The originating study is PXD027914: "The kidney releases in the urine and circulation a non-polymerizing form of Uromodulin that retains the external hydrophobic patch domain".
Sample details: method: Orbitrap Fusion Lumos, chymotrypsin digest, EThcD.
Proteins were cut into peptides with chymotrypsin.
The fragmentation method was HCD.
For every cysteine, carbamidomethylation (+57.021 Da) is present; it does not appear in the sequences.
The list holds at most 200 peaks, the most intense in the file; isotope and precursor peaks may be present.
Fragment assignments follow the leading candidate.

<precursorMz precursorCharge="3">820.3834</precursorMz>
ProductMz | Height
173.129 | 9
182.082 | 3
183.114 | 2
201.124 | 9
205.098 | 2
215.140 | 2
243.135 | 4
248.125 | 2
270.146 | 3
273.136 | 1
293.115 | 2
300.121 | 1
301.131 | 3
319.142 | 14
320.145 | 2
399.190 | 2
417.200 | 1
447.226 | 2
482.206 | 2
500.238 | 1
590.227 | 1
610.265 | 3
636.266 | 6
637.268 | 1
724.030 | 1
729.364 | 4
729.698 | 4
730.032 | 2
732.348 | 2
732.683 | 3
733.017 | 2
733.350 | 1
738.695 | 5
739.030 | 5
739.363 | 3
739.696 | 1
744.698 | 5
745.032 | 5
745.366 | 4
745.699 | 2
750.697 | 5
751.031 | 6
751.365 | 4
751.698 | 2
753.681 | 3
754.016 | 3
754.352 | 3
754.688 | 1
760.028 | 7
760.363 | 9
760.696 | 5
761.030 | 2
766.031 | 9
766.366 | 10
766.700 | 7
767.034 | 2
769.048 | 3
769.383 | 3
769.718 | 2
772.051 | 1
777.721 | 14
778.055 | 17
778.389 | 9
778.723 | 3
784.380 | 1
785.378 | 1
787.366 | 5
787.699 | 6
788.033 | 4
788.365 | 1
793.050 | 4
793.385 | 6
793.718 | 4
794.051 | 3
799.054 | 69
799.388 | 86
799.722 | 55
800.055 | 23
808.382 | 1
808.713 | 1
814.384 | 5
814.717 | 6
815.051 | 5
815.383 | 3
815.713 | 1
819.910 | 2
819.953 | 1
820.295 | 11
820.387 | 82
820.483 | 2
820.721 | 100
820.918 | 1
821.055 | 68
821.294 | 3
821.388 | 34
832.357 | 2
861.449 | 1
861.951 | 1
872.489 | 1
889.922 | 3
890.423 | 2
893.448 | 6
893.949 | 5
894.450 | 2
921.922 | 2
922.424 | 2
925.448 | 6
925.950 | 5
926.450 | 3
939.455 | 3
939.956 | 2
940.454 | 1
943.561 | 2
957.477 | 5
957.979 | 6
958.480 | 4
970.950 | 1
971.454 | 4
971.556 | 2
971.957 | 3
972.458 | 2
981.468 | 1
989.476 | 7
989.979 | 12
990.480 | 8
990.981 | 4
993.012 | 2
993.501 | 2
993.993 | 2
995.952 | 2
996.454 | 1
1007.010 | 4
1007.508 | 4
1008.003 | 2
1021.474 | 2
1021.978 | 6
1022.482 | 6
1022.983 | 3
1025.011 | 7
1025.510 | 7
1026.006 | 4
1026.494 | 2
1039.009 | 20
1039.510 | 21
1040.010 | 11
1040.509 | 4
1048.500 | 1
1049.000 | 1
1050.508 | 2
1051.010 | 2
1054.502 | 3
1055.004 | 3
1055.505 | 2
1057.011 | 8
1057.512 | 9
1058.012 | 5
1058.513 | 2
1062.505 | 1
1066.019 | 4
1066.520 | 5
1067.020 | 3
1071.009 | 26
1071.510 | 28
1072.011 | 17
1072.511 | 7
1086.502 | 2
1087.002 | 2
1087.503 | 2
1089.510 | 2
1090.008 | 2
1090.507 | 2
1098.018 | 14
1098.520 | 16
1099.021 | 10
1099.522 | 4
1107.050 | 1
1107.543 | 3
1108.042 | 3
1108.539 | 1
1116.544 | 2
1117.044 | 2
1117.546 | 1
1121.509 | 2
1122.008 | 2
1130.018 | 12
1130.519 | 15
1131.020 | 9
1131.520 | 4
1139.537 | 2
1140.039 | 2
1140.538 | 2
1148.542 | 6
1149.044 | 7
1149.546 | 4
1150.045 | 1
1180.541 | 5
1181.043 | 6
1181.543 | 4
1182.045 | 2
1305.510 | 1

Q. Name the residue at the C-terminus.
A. Tyrosine (Y)

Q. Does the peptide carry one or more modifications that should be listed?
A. Yes. To be listed: oxidation on M11 and oxidation on M12.

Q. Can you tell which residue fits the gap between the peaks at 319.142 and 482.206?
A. Taking the difference yields 163.064, in agreement with tyrosine (Y), residue mass 163.063.

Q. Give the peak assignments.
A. 173.129 = a2 | 182.082 = y1 | 183.114 = b2-H2O | 201.124 = b2 | 270.146 = b3-H2O | 301.131 = y2-H2O | 319.142 = y2 | 320.145 = y2 13C | 399.190 = b4-H2O | 417.200 = b4 | 482.206 = y3 | 500.238 = b5-H2O | 610.265 = y4 | 753.681 = y18^3 | 754.016 = y18^3 13C | 754.352 = y18^3 13C2 | 754.688 = y18^3 13C3 | 787.366 = y19^3 | 787.699 = y19^3 13C | 788.033 = y19^3 13C2 | 788.365 = y19^3 13C3 | 799.054 = precursor-CH4SO^3 | 799.388 = precursor-CH4SO^3 13C | 799.722 = precursor-CH4SO^3 13C2 | 800.055 = precursor-CH4SO^3 13C3 | 814.384 = precursor-H2O^3 | 814.717 = precursor-H2O^3 13C | 815.051 = precursor-H2O^3 13C2 | 815.383 = precursor-H2O^3 13C3 | 820.387 = precursor^3 | 820.721 = precursor^3 13C | 821.055 = precursor^3 13C2 | 821.388 = precursor^3 13C3 | 872.489 = b8 | 889.922 = y14-CH4SO^2 | 890.423 = y14-CH4SO^2 13C | 921.922 = y14^2 | 922.424 = y14^2 13C | 925.448 = b16^2 | 925.950 = b16^2 13C | 926.450 = b16^2 13C2 | 939.455 = y15-CH4SO^2 | 939.956 = y15-CH4SO^2 13C | 940.454 = y15-CH4SO^2 13C2 | 943.561 = a9 | 971.454 = y15^2 | 971.556 = b9 | 971.957 = y15^2 13C | 972.458 = y15^2 13C2 | 989.476 = b17^2 | 989.979 = y16-CH4SO^2 | 990.480 = y16-CH4SO^2 13C | 990.981 = y16-CH4SO^2 13C2 | 1021.978 = y16^2 | 1022.482 = y16^2 13C | 1022.983 = y16^2 13C2 | 1054.502 = y17-CH4SO^2 | 1055.004 = y17-CH4SO^2 13C | 1055.505 = y17-CH4SO^2 13C2 | 1062.505 = b18-NH3^2 | 1071.009 = b18^2 | 1071.510 = b18^2 13C | 1072.011 = b18^2 13C2 | 1072.511 = b18^2 13C3 | 1086.502 = y17^2 | 1087.002 = y17^2 13C | 1087.503 = y17^2 13C2 | 1098.018 = y18-CH4SO^2 | 1098.520 = y18-CH4SO^2 13C | 1099.021 = y18-CH4SO^2 13C2 | 1099.522 = y18-CH4SO^2 13C3 | 1121.509 = y18-NH3^2 | 1122.008 = y18-NH3^2 13C | 1130.018 = y18^2 | 1130.519 = y18^2 13C | 1131.020 = y18^2 13C2 | 1131.520 = y18^2 13C3 | 1139.537 = b19^2 | 1140.039 = b19^2 13C | 1140.538 = b19^2 13C2 | 1148.542 = y19-CH4SO^2 | 1149.044 = y19-CH4SO^2 13C | 1149.546 = y19-CH4SO^2 13C2 | 1150.045 = y19-CH4SO^2 13C3 | 1180.541 = y19^2 | 1181.043 = y19^2 13C | 1181.543 = y19^2 13C2 | 1182.045 = y19^2 13C3

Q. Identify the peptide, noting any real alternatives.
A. VTSETVVRVPM(+15.99)M(+15.99)SREDQYHY
Estimated probability: 99%